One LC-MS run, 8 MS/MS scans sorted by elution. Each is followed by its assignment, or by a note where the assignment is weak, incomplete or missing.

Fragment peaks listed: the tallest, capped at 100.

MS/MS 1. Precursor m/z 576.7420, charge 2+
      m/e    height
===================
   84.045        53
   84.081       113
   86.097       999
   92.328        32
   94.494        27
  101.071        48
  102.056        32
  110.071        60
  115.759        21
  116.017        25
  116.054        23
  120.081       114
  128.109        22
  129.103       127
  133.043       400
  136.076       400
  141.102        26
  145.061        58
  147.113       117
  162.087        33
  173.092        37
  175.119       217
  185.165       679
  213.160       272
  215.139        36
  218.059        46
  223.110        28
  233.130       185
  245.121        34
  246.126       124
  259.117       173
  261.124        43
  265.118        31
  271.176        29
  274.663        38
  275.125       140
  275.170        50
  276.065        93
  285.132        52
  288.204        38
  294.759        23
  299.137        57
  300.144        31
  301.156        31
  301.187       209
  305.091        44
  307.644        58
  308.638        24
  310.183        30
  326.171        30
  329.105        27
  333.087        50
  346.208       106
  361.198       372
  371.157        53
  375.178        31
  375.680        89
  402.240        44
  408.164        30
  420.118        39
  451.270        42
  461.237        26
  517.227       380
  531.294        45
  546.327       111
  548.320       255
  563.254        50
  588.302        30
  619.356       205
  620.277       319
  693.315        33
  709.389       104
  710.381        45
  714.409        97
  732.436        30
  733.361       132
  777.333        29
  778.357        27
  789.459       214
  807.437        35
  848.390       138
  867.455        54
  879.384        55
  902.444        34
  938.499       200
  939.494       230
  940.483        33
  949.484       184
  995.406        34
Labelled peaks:
y1 +R: 175.119
y2 +W: 361.198
y4 +SD: 563.254
y5 +G: 620.277
y6 +L: 733.361
y7 +D: 848.390
b2 +SG: 145.061
b3 +C[Carbamidomethyl]: 305.091
b4 +D: 420.118
internal-GC[Carbamidomethyl]D: 333.087
L/I immonium: 86.097
C(cam) immonium: 133.043
Peptide candidates: {"SGC[Carbamidomethyl]DLGSDWR": 0.99}
Intensity explained: 29% | Protein match: H-2 class I histocompatibility antigen, D-B alpha chain (H2-D1, P01899) | Taxon: Mus musculus

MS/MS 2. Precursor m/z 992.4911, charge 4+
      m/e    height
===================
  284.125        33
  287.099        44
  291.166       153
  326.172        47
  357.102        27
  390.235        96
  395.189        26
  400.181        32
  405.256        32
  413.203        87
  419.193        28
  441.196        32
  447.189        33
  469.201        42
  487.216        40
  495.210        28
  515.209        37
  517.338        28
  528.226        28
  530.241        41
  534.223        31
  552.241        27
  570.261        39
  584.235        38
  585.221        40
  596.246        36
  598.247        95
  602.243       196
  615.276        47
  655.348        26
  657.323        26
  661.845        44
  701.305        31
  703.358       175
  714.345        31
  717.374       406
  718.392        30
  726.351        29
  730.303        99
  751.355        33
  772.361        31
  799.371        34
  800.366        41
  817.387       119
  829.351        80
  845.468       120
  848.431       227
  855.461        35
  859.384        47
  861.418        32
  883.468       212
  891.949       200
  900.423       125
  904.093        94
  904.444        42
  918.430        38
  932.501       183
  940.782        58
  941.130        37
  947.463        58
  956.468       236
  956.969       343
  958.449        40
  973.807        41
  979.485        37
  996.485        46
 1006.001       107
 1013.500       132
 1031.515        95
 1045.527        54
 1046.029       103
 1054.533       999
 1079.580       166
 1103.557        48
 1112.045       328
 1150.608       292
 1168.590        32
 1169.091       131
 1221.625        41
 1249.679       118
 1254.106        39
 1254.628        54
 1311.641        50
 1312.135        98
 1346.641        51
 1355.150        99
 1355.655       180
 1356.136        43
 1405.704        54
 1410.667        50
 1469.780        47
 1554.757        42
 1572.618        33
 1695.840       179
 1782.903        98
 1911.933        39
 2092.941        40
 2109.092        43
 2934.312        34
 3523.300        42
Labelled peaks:
y3 +SGK: 291.166
y4 +V: 390.235
y7 +PTE: 717.374
y8 +K: 845.468
y9 +S: 932.501
y10 +F: 1079.580
y11 +A: 1150.608
y12 +V: 1249.679
y14 +GY: 1469.780
y16 +PE: 1695.840
y16++: 848.431
y17 +S: 1782.903
y17++: 891.949
y18 +E: 1911.933
y18++: 956.468
y19++ +V: 1006.001
y20++ +P: 1054.533
y20+++: 703.358
y21++ +D: 1112.045
y22++ +L: 1168.590
y24++ +GN: 1254.106
y25++ +N[Deamidated]: 1311.641
y26++ +S: 1355.150
y28+++ +VQ: 979.485
b8: 817.387
b9 +T: 918.430
b10 +I: 1031.515
y18-H2O++: 947.463
y20-H2O++: 1045.527
y20-NH3++: 1046.029
y26-NH3++: 1346.641
y27-NH3++: 1410.667
b6-NH3: 570.261
b7-NH3: 701.305
b8-H2O: 799.371
b8-NH3: 800.366
b9-H2O: 900.423
b10-H2O: 1013.500
internal-PEG: 284.125
internal-N[Deamidated]GN: 287.099
internal-LDP: 326.172
internal-N[Deamidated]GNL: 400.181
internal-PVES: 413.203
internal-DPVE: 441.196
internal-PEGY: 447.189
y18++ isotope: 956.969
y25++ isotope: 1312.135
y26++ isotope: 1355.655
Peptide candidates: {"SSIGQNMVTIVQSN[Deamidated]GNLDPVESPEGYVAFSKPTEVSGK": 0.80, "SSIGQNMVTIVQSNGN[Deamidated]LDPVESPEGYVAFSKPTEVSGK": 0.20}
Protein match: Transferrin receptor protein 1 (Tfrc, Q62351) | Taxon: Mus musculus

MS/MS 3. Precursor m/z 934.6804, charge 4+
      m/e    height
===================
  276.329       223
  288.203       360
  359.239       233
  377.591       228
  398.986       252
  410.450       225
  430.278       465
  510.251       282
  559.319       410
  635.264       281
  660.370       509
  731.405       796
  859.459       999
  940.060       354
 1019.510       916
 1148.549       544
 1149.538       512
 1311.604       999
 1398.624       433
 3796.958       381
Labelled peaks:
y2 +LR: 288.203
y3 +A: 359.239
y4 +A: 430.278
y5 +E: 559.319
y6 +T: 660.370
y7 +A: 731.405
y8 +Q: 859.459
y9 +C[Carbamidomethyl]: 1019.510
y9++: 510.251
y10 +E: 1148.549
y11 +Y: 1311.604
y12 +S: 1398.624
Peptide candidates: {"VVGSADAGQYNLEITDAELSDDASYEC[Carbamidomethyl]QATEAALR at M+3": 0.85}
Intensity explained: 74% | Protein match: Kin of IRRE-like protein 1 (Kirrel1, Q80W68) | Taxon: Mus musculus

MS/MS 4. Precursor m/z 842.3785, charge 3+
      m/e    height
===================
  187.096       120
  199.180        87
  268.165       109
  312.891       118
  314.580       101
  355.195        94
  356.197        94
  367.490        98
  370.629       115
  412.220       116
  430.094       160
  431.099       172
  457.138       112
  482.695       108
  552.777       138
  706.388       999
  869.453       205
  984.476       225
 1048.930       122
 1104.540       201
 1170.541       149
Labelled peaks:
y6: 706.388
y7 +Y: 869.453
y8 +D: 984.476
y10 +DA: 1170.541
b4: 355.195
internal-GIP: 268.165
Peptide candidates: {"SGIPAVSFC[Carbamidomethyl]FC[Carbamidomethyl]EDADYPYLGTR": 0.60}

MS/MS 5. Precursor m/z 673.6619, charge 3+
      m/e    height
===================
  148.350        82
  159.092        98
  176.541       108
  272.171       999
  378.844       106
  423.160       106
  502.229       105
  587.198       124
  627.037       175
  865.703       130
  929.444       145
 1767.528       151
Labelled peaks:
y2 +PR: 272.171
b9++: 502.229
Peptide candidates: {"DDLGPDRFSTLTDEPSPR at M+1": 0.35}

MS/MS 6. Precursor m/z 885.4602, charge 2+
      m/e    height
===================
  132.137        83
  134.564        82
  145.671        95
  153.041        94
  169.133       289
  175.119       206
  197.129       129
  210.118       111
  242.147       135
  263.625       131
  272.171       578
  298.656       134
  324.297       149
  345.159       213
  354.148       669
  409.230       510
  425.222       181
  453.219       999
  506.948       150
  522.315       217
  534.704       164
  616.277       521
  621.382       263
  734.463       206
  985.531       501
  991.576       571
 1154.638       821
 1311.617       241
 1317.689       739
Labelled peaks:
y1 +R: 175.119
y2 +P: 272.171
y3 +H: 409.230
y4 +L: 522.315
y5 +V: 621.382
y6 +L: 734.463
y8 +EQ: 991.576
y9 +Y: 1154.638
y10 +Y: 1317.689
b3 +C[Pyro-carbamidomethyl]LP: 354.148
b4 +V: 453.219
b5 +Y: 616.277
a4: 425.222
internal-PV-CO: 169.133
internal-PV: 197.129
Peptide candidates: {"C[Pyro-carbamidomethyl]LPVYYEQLVLHPR": 0.70}

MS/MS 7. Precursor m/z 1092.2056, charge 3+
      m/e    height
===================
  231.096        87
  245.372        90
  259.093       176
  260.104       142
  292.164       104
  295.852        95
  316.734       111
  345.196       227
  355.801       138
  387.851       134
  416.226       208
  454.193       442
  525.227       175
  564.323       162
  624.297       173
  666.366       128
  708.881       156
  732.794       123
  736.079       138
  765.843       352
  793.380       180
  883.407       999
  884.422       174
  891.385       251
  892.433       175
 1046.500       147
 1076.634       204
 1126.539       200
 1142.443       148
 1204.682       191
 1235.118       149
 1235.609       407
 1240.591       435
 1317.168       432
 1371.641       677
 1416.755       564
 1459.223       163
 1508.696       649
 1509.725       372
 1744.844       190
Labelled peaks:
y4: 416.226
y6 +LH: 666.366
y10: 1076.634
y11 +Q: 1204.682
y13 +PD: 1416.755
y13++: 708.881
y23++: 1235.609
y24++ +Y: 1317.168
y28++: 1459.223
b2 +EE: 259.093
b5-H2O: 454.193
b6-H2O: 525.227
b7-H2O: 624.297
a2: 231.096
Peptide candidates: {"EEVGGAVYVFMN[Deamidated]QAGASFPDQPSLLLHGPSR": 0.60, "EEVGGAVYVFMNQAGASFPDQPSLLLHGPSR at M+1": 0.10, "EEVGGAVYVFMNQ[Deamidated]AGASFPDQPSLLLHGPSR": 0.10}

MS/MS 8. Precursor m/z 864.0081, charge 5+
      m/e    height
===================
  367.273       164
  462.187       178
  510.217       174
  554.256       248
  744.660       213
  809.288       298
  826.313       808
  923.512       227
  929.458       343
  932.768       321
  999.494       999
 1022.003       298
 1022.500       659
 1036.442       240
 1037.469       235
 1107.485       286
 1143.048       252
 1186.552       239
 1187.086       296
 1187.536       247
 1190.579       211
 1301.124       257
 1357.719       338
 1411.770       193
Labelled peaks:
y10: 1190.579
y17++: 1022.003
y19++ +NQ: 1143.048
y20++ +S: 1186.552
b7: 826.313
b8++ +P: 462.187
b9 +L: 1036.442
b10 +A: 1107.485
b7-NH3: 809.288
b9-NH3++: 510.217
y17++ isotope: 1022.500
Peptide candidates: {"QAEHC[Carbamidomethyl]EAPLAQETFTDLSNQWDSTLHLANTYLSHQEK at M+3": 0.60}

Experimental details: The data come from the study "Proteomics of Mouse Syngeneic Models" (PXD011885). The sample was prepared from Mus musculus. The sample: strain: LLCsr; tumor type: lung cancer; extract: membrane-enriched fraction. Digested with trypsin. Measured on Q Exactive (HCD).